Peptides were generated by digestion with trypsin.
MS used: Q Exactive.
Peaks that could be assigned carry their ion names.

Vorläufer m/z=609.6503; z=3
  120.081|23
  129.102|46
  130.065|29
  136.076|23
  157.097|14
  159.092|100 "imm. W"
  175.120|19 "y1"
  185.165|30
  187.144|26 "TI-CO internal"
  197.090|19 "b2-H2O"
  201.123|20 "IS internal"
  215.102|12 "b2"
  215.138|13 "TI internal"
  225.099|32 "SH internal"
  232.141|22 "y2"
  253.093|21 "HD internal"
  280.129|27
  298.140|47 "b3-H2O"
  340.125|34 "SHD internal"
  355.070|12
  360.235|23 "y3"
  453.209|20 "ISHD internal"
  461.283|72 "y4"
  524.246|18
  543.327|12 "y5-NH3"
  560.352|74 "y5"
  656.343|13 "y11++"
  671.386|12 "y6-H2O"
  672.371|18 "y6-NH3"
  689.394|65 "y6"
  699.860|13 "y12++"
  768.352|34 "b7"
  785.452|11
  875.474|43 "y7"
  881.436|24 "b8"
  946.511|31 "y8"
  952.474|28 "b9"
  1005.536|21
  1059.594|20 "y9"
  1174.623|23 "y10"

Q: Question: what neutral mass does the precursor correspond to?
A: First m/z − 1.00728, then × 3: 1825.929 Da.

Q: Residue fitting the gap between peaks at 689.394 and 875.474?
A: The two peaks differ by 186.080; this matches tryptophan (W), residue mass 186.079.

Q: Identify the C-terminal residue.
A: It is arginine (R).

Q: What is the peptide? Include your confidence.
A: (ac)-ATTISHDLAWEVTKGR
Match confidence: very high, 99%

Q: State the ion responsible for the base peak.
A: m/z 159.092 is due to imm. W, that is, the immonium ion of tryptophan.

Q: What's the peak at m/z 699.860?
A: Peak m/z 699.860 -> y12++: the last 12 residues (SHDLAWEVTKGR), charge 2+.

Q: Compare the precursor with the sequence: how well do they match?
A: The error is -1.7 ppm, given a calculated m/z of 609.6514.

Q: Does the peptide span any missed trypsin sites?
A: Uncut after K14; total 1.